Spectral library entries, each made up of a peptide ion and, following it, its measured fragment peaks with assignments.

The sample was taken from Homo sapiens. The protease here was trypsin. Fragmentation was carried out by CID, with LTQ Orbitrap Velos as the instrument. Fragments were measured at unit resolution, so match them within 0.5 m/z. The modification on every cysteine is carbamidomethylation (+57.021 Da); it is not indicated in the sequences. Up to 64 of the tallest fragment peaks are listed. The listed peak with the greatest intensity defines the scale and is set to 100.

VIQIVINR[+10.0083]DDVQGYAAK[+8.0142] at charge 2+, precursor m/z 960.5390
341.32  11 b3, 384.17  9,
426.39  11, 454.33  9 b4,
517.29  15 y5, 628.39  10,
645.42  14 y6, 731.04  18 b13^2,
738.54  12, 744.36  28 y7,
745.32  14 y7 iso1, 763.42  11 b7-NH3,
789.57  9, 795.49  11,
797.30  14, 836.55  10,
845.99  23, 854.22  15,
859.44  16 y8, 864.68  9,
911.14  12 y16^2, 917.62  13,
919.37  23, 920.42  15,
924.55  16, 928.04  9,
929.61  15 b8-NH3, 1007.51  10,
1044.76  15, 1060.55  13,
1061.49  21 b9, 1062.75  12,
1063.60  9, 1083.47  11,
1120.45  12, 1142.54  17,
1174.74  13, 1176.62  100 b10,
1177.60  38 b10 iso1, 1191.66  10,
1254.48  25 y11, 1255.65  9 y11 iso1,
1275.66  29 b11, 1276.62  18 b11 iso1,
1332.57  13, 1349.86  9,
1367.68  30 y12, 1368.61  20 y12 iso1,
1403.73  35 b12, 1404.85  24 b12 iso1,
1460.75  27 b13, 1461.98  11,
1466.75  23 y13, 1467.78  14 y13 iso1,
1492.54  15, 1493.74  13,
1579.86  9 y14, 1622.93  14,
1623.86  36 b14, 1624.72  18 b14 iso1,
1694.87  24 b15, 1765.96  12 b16,
1766.89  13 b16 iso1, 1784.03  13
Certainty: secure

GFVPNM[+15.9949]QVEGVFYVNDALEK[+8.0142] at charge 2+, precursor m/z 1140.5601
487.03  7, 569.29  12,
586.20  12, 697.32  25 y6,
715.20  8, 796.42  23 y7,
853.25  6, 854.34  8,
871.24  11 b8-H2O, 919.46  7,
956.74  17, 957.46  8,
959.43  46 y8, 960.49  10 y8 iso1,
971.71  6, 980.02  24 y17-H2O^2,
988.74  100 y17^2, 989.39  95,
1000.32  6 b9-H2O, 1001.43  9 b9-NH3,
1006.40  6, 1018.31  10 b9,
1019.44  7 b9 iso1, 1029.58  7 y18-H2O^2,
1038.53  24 y18^2, 1071.53  8,
1083.23  6, 1090.20  9,
1091.48  7, 1099.56  10,
1101.52  6, 1104.90  12,
1105.69  9, 1106.44  87 y9,
1107.45  34 y9 iso1, 1108.56  13,
1109.50  15, 1173.51  7,
1174.56  7, 1205.40  13 y10,
1216.47  6, 1227.66  11,
1262.52  50 y11, 1263.66  29 y11 iso1,
1316.76  8, 1321.67  8 b12,
1322.67  8, 1343.95  7,
1361.07  7, 1373.56  8 y12-H2O,
1383.79  7, 1390.62  8,
1391.60  62 y12, 1392.61  31 y12 iso1,
1413.74  6, 1484.64  6 b13,
1490.69  20 y13, 1491.73  13 y13 iso1,
1509.43  7, 1584.79  7,
1618.80  8 y14, 1765.82  6 y15,
1976.91  10 y17, 1977.81  10 y17 iso1
Certainty: secure

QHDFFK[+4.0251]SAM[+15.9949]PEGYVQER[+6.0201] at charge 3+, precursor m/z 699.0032
249.20  8 b2-NH3, 364.20  13 b3-NH3,
473.81  9, 483.14  14 b8^2 or y8-H2O^2,
492.16  49 y8^2, 494.41  12,
507.06  9, 511.16  12 b4-NH3,
515.92  50, 516.62  26,
518.45  8, 521.39  8,
529.43  7, 533.90  7,
537.02  11, 539.20  9,
547.81  19, 565.68  9 y9^2,
566.31  8, 597.40  7,
600.40  10, 629.54  10,
630.33  13, 646.34  25,
657.58  21, 658.42  14,
659.48  9, 661.41  23,
662.52  8, 663.62  24,
664.38  59, 665.64  17,
666.34  9, 667.24  7,
668.35  10, 670.52  8,
671.76  100, 673.06  13,
710.81  10 y12^2, 757.42  43 y6,
758.41  22 y6 iso1, 771.56  10,
782.38  8, 784.34  28 y13^2,
785.36  12, 857.92  26 y14^2,
858.96  9, 883.16  14,
884.07  15, 886.45  13 y7,
895.65  35, 896.56  16,
915.19  49 y15^2, 916.02  35,
948.51  8 b8-NH3, 983.52  100 y8,
984.46  25 y8 iso1, 985.50  7,
987.36  13, 1095.48  18,
1096.46  11, 1130.47  8 y9,
1141.43  14, 1142.47  13
Certainty: secure

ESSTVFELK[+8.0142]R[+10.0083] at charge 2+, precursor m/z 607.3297
321.24  8 y2, 327.18  5,
351.18  13, 369.11  17,
370.15  4, 387.20  5 b4-H2O,
405.17  5 b4, 422.10  3,
426.25  3, 433.36  4,
434.31  18 y3, 440.25  6,
441.26  3, 442.23  3,
455.55  4, 456.30  4,
458.29  3, 468.09  24,
469.11  4, 472.67  6,
486.28  6 b5-H2O, 499.27  16 y8^2,
508.23  4, 511.37  4,
526.39  3, 533.09  3,
540.91  5, 542.88  12 y9^2,
544.43  5, 545.27  5,
548.56  3, 553.46  3,
556.53  4, 560.53  5,
561.40  3, 562.38  8,
563.32  31 y4, 564.27  7 y4 iso1,
565.29  4, 570.58  5,
571.44  4, 572.30  7,
574.45  4, 575.35  6,
576.36  3, 577.59  5,
579.49  6, 580.26  14,
580.95  10, 633.26  3 b6-H2O,
641.28  3, 692.46  6 y5-H2O,
709.44  19, 710.40  100 y5,
711.40  27 y5 iso1, 712.40  4,
762.45  3, 784.48  4,
809.50  23 y6, 810.54  8 y6 iso1,
836.71  3, 910.61  7 y7,
911.63  5 y7 iso1, 997.41  6
Certainty: secure